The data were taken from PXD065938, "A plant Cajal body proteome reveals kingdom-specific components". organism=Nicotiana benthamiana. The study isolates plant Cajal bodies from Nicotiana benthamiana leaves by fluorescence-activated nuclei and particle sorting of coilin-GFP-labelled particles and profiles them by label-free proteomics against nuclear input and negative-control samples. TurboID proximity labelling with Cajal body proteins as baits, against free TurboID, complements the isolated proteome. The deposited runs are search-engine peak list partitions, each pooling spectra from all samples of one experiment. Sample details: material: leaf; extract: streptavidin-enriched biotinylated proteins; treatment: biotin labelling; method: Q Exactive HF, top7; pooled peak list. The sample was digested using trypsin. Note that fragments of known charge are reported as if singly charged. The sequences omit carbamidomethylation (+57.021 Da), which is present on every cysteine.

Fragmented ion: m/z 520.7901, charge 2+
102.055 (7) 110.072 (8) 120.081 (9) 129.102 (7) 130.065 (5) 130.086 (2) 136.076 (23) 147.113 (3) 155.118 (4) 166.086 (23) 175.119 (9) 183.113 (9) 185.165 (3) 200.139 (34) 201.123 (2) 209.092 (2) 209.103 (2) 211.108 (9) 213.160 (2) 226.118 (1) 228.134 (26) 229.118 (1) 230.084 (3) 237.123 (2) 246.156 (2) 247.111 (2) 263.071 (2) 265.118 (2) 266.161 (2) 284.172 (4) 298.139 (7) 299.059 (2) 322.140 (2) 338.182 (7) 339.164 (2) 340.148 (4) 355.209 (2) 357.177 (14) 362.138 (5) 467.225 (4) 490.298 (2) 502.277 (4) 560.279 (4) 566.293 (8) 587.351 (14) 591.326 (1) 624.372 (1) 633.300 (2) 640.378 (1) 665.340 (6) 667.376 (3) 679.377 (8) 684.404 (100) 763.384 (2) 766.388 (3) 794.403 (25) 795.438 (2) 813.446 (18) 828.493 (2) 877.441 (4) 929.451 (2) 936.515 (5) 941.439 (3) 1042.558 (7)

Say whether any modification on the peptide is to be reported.
No.

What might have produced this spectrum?
NLEPPTTIR
Assignment confidence: 99%

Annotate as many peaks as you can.
102.055  immonium E
175.119  y1
200.139  a2
211.108  b2-NH3
228.134  b2
339.164  b3-H2O
340.148  b3-NH3
357.177  b3
490.298  y4
587.351  y5
667.376  y6-NH3
684.404  y6
795.438  y7-H2O
813.446  y7